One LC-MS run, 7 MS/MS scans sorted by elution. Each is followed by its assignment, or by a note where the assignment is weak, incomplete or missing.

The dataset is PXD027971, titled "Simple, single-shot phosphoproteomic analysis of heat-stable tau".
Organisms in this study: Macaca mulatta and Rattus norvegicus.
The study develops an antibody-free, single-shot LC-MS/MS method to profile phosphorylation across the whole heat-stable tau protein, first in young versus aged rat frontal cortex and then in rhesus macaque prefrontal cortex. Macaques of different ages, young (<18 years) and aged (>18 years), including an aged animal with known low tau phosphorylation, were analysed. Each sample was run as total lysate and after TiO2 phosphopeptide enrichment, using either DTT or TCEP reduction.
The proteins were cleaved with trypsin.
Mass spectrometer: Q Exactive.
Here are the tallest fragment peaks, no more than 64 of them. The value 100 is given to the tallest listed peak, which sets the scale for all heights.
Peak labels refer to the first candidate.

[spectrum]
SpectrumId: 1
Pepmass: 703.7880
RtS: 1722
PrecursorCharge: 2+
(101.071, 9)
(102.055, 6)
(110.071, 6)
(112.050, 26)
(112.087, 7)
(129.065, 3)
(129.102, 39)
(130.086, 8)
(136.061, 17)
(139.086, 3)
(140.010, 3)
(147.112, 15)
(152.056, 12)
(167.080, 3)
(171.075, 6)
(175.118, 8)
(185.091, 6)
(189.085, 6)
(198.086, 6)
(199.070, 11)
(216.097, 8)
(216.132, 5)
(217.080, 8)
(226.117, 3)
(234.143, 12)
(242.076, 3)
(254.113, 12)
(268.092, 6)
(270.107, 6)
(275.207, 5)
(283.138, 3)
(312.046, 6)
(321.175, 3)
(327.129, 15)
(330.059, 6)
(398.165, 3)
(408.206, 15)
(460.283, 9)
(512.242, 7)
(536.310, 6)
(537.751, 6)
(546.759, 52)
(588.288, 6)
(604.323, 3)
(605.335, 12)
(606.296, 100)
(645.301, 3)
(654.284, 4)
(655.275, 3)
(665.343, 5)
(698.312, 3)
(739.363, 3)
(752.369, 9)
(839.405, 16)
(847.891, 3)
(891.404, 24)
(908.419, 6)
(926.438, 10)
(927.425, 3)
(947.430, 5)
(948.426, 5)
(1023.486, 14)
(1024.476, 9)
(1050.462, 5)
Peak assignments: y1 +K at 147.112, y2 +S at 234.143, y3 +S at 321.175, y4 +S at 408.206, y7 +SAV at 665.343, y8 +S at 752.369, y9 +S at 839.405, y10 +S at 926.438, y11 +P at 1023.486, y11(2+) at 512.242, b2 +DT at 217.080, y1-18 at 129.102, y1-17 at 130.086, y2-18 at 216.132, y10-18 at 908.419, y12-98(2+) at 546.759, b2-18 at 199.070, a2 at 189.085
Ranking:
  DTS(ph)PSSSSAVSSSK	0.99
Calculated monoisotopic mass: 1405.5610 Da
Bond coverage: 10 of 13
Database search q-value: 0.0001
Source protein: Periphilin 1 (Pphln1, A0A8I6A7X8)
Position in protein: 287-300
Residues the ladder does not order: D1-T2, S8-V10

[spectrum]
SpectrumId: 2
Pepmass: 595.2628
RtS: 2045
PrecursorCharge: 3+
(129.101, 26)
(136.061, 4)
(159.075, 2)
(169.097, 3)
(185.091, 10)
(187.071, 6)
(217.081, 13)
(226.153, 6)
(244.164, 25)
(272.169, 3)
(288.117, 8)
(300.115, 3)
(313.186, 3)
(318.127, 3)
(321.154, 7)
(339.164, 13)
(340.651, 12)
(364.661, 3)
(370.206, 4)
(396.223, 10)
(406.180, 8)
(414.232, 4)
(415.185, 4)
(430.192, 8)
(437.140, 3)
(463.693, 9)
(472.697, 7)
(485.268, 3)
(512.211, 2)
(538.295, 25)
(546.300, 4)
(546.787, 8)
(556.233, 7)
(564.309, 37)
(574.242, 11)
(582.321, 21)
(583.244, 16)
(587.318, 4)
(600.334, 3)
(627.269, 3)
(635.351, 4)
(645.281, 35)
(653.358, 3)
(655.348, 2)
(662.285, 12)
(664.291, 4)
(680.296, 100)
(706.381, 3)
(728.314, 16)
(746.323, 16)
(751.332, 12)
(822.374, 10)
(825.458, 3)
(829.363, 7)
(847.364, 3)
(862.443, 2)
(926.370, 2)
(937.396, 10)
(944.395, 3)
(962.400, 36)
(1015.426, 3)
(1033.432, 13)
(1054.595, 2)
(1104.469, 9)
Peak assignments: y2 +PK at 244.164, y4 +TS(ph) at 512.211, y5 +A at 583.244, y6 +P at 680.296, y6(2+) at 340.651, y7 +A at 751.332, y8 +A at 822.374, y9 +D at 937.396, b4 at 430.192, b6 +GS at 574.242, b7 +A at 645.281, b8 +T at 746.323, b9 +T at 847.364, b10 +D at 962.400, b11 +A at 1033.432, b12 +A at 1104.469, y1-18 at 129.101, y2-18 at 226.153, y3-98 at 313.186, y4-98 at 414.232, y5-98 at 485.268, y6-98 at 582.321, y6-18 at 662.285, y7-98 at 653.358, b6-18 at 556.233, b7-18 at 627.269, b8-18 at 728.314, b8-18(2+) at 364.661, b9-18 at 829.363, b9-18(2+) at 415.185, b10-18 at 944.395, b10-18(2+) at 472.697, b11-18 at 1015.426, internal-SA at 159.075, internal-AP at 169.097, internal-EG at 187.071, internal-TD at 217.081, internal-TDA at 288.117, internal-TTD-18 at 300.115, internal-TTD at 318.127, internal-PATS(ph) at 437.140
Ranking:
  KEGDGSATTDAAPATS(ph)PK	0.95
Calculated monoisotopic mass: 1782.7673 Da
Bond coverage: 11 of 17
Source protein: Neuromodulin (Gap43, P07936)
Position in protein: 81-98
Residues the ladder does not order: K1-D4, G5-S6, T15-S16, P17-K18

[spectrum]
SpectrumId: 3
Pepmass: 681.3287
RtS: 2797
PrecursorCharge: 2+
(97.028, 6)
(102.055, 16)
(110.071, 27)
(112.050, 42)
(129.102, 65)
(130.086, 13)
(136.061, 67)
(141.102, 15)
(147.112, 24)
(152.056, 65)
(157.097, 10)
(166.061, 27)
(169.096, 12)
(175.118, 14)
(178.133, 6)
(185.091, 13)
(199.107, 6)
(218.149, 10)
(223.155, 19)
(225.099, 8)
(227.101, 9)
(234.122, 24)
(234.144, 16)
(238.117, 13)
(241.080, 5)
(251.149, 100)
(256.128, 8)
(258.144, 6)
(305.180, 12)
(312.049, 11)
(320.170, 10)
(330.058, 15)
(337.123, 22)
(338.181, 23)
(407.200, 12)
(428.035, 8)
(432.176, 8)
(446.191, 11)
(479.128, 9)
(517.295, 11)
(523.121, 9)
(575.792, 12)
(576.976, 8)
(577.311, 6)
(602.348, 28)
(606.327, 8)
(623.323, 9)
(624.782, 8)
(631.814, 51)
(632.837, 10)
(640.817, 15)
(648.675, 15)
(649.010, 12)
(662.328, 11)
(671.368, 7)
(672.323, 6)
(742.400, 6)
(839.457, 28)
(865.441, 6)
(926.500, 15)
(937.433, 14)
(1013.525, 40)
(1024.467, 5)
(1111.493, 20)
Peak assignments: y1 +K at 147.112, y2 +S at 234.144, y3 +A at 305.180, y6 +PSL at 602.348, y9 +PAS(ph) at 937.433, y10 +S at 1024.467, y11 +S at 1111.493, y12(2+) +H at 624.782, b2 +LH at 251.149, b3 +S at 338.181, y1-18 at 129.102, y1-17 at 130.086, y7-98 at 671.368, y8-98 at 742.400, y9-98 at 839.457, y11-98 at 1013.525, y12-98(2+) at 575.792, b3-18 at 320.170, b4-18 at 407.200, b7-98 at 662.328, a2 at 223.155, prec-18(2+) at 672.323, internal-SPA-18 at 238.117, internal-SPA at 256.128, imm(H) at 110.071
Ranking:
  LHSSPAS(ph)PSLASK	0.98
Calculated monoisotopic mass: 1360.6388 Da
Bond coverage: 8 of 12
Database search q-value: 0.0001
Source protein: Protein bassoon (Bsn, O88778)
Position in protein: 1352-1364
Residues the ladder does not order: P5-S7, P8-L10

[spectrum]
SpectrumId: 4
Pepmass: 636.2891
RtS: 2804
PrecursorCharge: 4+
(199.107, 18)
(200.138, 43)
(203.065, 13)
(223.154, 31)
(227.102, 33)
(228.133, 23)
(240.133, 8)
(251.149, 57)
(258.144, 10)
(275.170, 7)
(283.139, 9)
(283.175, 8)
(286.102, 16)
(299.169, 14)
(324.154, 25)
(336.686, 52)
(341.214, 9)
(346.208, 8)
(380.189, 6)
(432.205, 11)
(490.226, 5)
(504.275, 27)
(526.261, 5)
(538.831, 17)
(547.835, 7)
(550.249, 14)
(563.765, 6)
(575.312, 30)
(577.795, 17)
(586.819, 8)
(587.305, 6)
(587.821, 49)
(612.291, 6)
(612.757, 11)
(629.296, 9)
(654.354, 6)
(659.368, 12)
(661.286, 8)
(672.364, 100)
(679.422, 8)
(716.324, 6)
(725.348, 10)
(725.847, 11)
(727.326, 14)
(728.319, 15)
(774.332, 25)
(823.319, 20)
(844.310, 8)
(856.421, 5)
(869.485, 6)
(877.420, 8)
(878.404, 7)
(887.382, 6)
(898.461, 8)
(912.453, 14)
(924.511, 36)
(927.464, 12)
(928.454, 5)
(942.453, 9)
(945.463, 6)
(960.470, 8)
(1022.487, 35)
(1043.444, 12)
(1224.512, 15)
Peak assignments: y2 +QK at 275.170, y3 +A at 346.208, y5 +GT at 504.275, y6 +A at 575.312, y7 +P at 672.364, y7(2+) at 336.686, y9 +PE at 898.461, y2-17 at 258.144, y7-18 at 654.354, b3-18 at 299.169, internal-PPE at 324.154, internal-PAGTAQ at 526.261, internal-PPEPE at 550.249
Ranking:
  KTSNSTEKT(ph)PS(ph)PPEPEPAGTAQK	0.20
  KTS(ph)NSTEKTPS(ph)PPEPEPAGTAQK	0.10
  KTS(ph)NSTEKT(ph)PSPPEPEPAGTAQK	0.10
  KTSNS(ph)TEKTPS(ph)PPEPEPAGTAQK	0.10

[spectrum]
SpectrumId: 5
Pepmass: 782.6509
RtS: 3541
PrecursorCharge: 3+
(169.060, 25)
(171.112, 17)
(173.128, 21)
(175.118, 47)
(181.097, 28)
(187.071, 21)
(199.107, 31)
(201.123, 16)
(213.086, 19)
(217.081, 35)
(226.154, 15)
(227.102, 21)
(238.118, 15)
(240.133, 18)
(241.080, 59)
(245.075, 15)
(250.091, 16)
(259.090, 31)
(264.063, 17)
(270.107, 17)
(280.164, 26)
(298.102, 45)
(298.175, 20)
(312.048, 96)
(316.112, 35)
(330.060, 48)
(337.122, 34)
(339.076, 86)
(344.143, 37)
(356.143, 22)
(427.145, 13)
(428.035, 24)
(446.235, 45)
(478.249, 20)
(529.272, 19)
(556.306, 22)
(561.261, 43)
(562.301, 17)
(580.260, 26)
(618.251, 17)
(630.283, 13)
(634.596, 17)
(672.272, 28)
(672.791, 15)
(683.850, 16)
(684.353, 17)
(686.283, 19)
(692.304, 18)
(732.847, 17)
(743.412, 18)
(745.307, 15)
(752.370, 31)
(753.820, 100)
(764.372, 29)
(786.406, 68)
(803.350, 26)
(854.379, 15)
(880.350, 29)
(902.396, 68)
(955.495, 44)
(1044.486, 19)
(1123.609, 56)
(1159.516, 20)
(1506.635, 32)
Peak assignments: y1 +R at 175.118, y4 +EAA at 446.235, y5 +D at 561.261, y7 +PK at 786.406, y9 +EE at 1044.486, y10 +D at 1159.516, y10(2+) at 580.260, b2 +EG at 187.071, b3 +E at 316.112, y13-98 at 1506.635, y13-98(2+) at 753.820, y14-98(2+) at 803.350, y16-98(2+) at 902.396, b2-18 at 169.060, b3-18 at 298.102, b4-18 at 427.145, internal-PTV-18 at 280.164, internal-PTV at 298.175, internal-EEP at 356.143
Ranking:
  EGEEPTVYS(ph)DDEEPKDEAAR	0.99
Calculated monoisotopic mass: 2344.9220 Da
Bond coverage: 8 of 19
Source protein: Membrane-associated progesterone receptor component 1 (Pgrmc1, P70580)
Position in protein: 173-192
Residues the ladder does not order: E1-G2, E4-D10, P14-K15, E17-A19

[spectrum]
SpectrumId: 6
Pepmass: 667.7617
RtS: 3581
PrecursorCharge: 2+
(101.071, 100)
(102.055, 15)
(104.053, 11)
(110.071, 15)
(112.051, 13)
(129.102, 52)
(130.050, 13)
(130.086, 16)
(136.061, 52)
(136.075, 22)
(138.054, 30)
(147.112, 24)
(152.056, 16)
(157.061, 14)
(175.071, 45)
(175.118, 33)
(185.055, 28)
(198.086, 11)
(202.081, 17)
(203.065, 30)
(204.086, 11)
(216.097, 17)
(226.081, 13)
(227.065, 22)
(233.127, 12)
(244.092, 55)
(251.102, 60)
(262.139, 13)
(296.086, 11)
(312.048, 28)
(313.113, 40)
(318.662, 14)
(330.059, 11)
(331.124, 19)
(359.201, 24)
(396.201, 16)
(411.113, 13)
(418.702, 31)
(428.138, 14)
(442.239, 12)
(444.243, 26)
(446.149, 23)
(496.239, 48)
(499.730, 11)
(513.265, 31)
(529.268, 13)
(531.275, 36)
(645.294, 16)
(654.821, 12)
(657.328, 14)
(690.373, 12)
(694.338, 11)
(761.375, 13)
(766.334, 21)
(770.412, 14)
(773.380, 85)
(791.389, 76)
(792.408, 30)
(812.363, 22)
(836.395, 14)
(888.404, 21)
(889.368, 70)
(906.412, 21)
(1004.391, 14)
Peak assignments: y1 +K at 147.112, y2 +D at 262.139, y7 at 889.368, y8 +D at 1004.391, b2 +DS at 203.065, b3 +Q at 331.124, b4 +D at 446.149, y1-18 at 129.102, y1-17 at 130.086, y4-98 at 444.243, y5-98 at 531.275, y6-98 at 694.338, y7-98 at 791.389, y7-98(2+) at 396.201, y8-98 at 906.412, b2-18 at 185.055, b3-18 at 313.113, b4-18 at 428.138, a2 at 175.071, imm(Q) at 101.071, imm(Y) at 136.075
Ranking:
  DSQDPYSS(ph)LDK	0.90
  DSQDPYS(ph)SLDK	0.10
Calculated monoisotopic mass: 1333.5075 Da
Bond coverage: 5 of 10
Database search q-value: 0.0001
Source protein: Tankyrase 1 binding protein 1 (Tnks1bp1, D3ZF26)
Position in protein: 840-850
Residues the ladder does not order: D1-S2, P5-L9

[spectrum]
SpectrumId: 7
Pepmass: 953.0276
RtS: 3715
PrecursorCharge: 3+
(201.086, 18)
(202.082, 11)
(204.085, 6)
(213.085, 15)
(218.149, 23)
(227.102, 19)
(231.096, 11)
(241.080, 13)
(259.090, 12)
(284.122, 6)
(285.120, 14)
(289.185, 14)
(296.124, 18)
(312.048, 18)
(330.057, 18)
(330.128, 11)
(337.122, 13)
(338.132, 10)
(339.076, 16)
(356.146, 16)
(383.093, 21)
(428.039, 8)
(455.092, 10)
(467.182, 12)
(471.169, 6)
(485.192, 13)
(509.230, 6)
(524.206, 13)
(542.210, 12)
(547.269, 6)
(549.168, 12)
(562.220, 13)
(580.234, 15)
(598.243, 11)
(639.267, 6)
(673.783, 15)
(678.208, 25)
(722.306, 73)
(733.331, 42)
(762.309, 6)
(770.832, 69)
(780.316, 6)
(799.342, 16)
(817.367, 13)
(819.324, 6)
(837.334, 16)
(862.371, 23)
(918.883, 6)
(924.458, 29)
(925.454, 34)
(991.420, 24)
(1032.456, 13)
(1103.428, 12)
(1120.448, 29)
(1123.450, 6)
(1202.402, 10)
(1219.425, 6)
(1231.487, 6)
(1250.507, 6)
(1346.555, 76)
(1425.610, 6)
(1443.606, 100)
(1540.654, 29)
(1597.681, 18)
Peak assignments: y2 +AK at 218.149, y3 +A at 289.185, y5 +EE at 547.269, y7 +GE at 733.331, y8 +E at 862.371, y9 +E at 991.420, y10 +E at 1120.448, y12 +PE at 1346.555, y12(2+) at 673.783, y13 +P at 1443.606, y13(2+) at 722.306, y14 +P at 1540.654, y14(2+) at 770.832, y15 +G at 1597.681, y15(2+) at 799.342, b2 +NS at 202.082, b3 +T(ph) at 383.093, y10-17 at 1103.428, y11-18 at 1231.487, y13-18 at 1425.610, y14-17(2+) at 762.309, b3-98 at 285.120, b5-18 at 549.168, b6-98 at 598.243, b6-18 at 678.208, b12-98 at 1219.425, internal-EA at 201.086, internal-PD at 213.085, internal-EP at 227.102, internal-EE-28 at 231.096, internal-EE-18 at 241.080, internal-EE at 259.090, internal-EEA at 330.128, internal-PEE-18 at 338.132, internal-PEE at 356.146
Ranking:
  NST(ph)PSEPDS(ph)GQGPPPEEEEGEEEAAK	0.70
  NST(ph)PS(ph)EPDSGQGPPPEEEEGEEEAAK	0.20
  NS(ph)TPSEPDS(ph)GQGPPPEEEEGEEEAAK	0.05
Source protein: Hepatoma-derived growth factor (Hdgf, Q8VHK7)
Position in protein: 198-223